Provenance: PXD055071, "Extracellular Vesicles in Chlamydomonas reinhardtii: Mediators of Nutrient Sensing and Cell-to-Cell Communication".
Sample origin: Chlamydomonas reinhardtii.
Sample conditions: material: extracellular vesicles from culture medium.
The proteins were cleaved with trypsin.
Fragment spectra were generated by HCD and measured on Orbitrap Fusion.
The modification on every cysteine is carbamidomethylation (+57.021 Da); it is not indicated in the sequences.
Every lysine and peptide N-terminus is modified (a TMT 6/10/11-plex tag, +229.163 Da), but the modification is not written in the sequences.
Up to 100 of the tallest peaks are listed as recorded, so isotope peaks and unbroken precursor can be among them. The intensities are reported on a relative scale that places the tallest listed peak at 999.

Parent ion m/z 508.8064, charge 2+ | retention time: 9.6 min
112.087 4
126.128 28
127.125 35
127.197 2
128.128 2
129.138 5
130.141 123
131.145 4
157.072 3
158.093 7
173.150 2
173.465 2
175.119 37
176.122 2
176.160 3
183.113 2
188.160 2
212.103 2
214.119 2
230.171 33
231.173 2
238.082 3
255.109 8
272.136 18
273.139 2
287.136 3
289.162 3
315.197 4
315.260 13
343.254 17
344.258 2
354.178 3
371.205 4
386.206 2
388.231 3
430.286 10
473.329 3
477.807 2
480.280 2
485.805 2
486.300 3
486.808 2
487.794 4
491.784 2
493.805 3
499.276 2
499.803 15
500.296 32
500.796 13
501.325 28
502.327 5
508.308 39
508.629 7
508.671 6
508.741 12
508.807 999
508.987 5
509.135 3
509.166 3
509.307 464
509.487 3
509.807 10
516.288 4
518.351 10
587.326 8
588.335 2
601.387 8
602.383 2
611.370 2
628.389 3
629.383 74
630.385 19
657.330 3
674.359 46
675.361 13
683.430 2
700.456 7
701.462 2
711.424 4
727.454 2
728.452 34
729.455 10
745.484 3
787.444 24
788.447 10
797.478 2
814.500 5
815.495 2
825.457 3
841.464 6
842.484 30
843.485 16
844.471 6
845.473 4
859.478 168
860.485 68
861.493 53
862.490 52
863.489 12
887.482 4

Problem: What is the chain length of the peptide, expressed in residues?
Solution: It has 7 residues.

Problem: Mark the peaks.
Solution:
y1 +R 175.119
y2 +N 289.162
y3 +V 388.231
y4 +Q 516.288
y5 +A 587.326
y6 +S 674.359
b1 +L 343.254
b2 +S 430.286
b3 +A 501.325
b4 +Q 629.383
b5 +V 728.452
y1-NH3 158.093
y2-NH3 272.136
y3-NH3 371.205
y6-NH3 657.330
b4-H2O 611.370
b5-NH3 711.424
a1 315.260
a3 473.329
a4 601.387
a5 700.456
parent-H2O^2 499.803
parent-NH3^2 500.296
parent^2 508.807
int. VN 214.119
int. SAQ 287.136
int. SAQV 386.206
Imm-R-NH3 112.087
cleaved tag 230.171
reporter 126.128
reporter 127.125
reporter 128.128
reporter 129.138
reporter 130.141
reporter 131.145
y1+i 176.122
cleaved tag+i 231.173
y2-NH3+i 273.139
b1+i 344.258
parent-NH3^2+i 500.796
b3+i 502.327
y5+i 588.335
b4+i 630.385
y6+i 675.361
a5+i 701.462
b5+i 729.455

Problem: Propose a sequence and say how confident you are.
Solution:
- LSAQVNR: 0.99